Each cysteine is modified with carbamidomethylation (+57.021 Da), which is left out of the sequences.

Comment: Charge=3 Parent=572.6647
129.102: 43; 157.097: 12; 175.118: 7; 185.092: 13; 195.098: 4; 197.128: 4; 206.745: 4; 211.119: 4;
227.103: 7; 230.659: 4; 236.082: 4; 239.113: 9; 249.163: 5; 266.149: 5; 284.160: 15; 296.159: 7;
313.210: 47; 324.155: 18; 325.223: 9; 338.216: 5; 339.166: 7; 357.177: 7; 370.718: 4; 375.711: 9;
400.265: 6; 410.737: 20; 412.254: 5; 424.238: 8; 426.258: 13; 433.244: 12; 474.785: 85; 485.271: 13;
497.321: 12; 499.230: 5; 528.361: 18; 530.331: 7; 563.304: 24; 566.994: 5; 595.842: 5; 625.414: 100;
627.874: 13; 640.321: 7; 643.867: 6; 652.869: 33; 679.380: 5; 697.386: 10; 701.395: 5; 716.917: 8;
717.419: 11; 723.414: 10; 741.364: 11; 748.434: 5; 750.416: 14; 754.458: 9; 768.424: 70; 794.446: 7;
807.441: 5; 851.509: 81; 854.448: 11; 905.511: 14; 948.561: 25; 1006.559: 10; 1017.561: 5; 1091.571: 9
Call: SPVKPTSAPPEPPKRK
Estimated confidence: 0.99
Formula: C77H130N22O22
Intensity explained: 73%
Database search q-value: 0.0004
Observed mass: 1714.972 Da
Residues the ladder does not order: S1-P2, P5-S7, P13-K16
Ion assignments: 129.102 y1-H2O, 157.097 a2, 185.092 b2, 197.128 internal-PV, 227.103 internal-PE, 266.149 b3-H2O, 284.160 b3, 313.210 y5++, 324.155 internal-PPE, 325.223 internal-PVK, 357.177 internal-PTSA, 375.711 b8-H2O++, 412.254 b4, 424.238 b9-H2O++, 426.258 y7++, 433.244 b9++, 474.785 y8++, 528.361 y4, 566.994 precursor-NH3+++, 625.414 y5, 643.867 y12-H2O++, 652.869 y12++, 679.380 b7-H2O, 697.386 b7, 716.917 y13++, 717.419 y13++ isotope, 750.416 b8-H2O, 754.458 y6, 768.424 b8, 851.509 y7, 948.561 y8, 1091.571 b11

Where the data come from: The digestion used trypsin. Analysis was carried out on Orbitrap Fusion.